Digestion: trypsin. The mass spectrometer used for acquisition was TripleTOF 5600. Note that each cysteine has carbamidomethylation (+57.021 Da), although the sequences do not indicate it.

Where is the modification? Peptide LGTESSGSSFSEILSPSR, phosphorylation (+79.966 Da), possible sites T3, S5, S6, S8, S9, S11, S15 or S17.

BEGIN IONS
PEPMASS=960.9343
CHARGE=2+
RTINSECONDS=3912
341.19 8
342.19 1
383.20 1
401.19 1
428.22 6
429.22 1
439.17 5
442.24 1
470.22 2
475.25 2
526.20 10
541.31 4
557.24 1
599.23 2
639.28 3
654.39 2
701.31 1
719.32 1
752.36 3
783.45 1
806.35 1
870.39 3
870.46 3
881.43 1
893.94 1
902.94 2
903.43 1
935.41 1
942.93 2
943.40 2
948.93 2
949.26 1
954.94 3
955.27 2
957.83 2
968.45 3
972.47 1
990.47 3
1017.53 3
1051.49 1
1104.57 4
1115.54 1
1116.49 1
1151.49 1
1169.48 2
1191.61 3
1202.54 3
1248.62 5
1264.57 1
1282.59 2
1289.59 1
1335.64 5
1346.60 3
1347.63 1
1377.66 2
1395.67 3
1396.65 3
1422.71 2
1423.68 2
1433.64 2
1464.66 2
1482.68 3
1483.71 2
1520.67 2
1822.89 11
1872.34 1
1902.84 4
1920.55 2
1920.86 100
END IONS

y3 at 439.17 and b15 at 1482.68 can be matched with the modification on S17, but not with it on S15. Supporting ion data: y3 at 439.17, y4 at 526.20 and b14 at 1395.67. Fit: S17, not S11. There is a fit between y3 at 439.17, y4 at 526.20 and b14 at 1395.67 and S17, and none between y3 at 439.17, y4 at 526.20 and b14 at 1395.67 and S9. The answer is S17, corresponding to LGTESSGSSFSEILSPS(+79.97)R.

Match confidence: near certain, 98%
Annotated peaks:
mz,ion
439.17,y3
526.20,y4
639.28,y5
752.36,y6
881.43,y7
968.45,y8
1202.54,y10
1289.59,y11
1346.60,y12
1433.64,y13
1520.67,y14
719.32,b8
806.35,b9
1169.48,b12
1282.59,b13
1395.67,b14
1482.68,b15
341.19,y3-H3PO4
428.22,y4-H3PO4
541.31,y5-H3PO4
654.39,y6-H3PO4
783.45,y7-H3PO4
870.46,y8-H3PO4
1017.53,y9-H3PO4
1104.57,y10-H3PO4
1191.61,y11-H3PO4
1248.62,y12-H3PO4
1335.64,y13-H3PO4
1422.71,y14-H3PO4
470.22,b5-H2O
701.31,b8-H2O
935.41,b10-H2O
1151.49,b12-H2O
1264.57,b13-H2O
1377.66,b14-H2O
1464.66,b15-H2O
1920.86,prec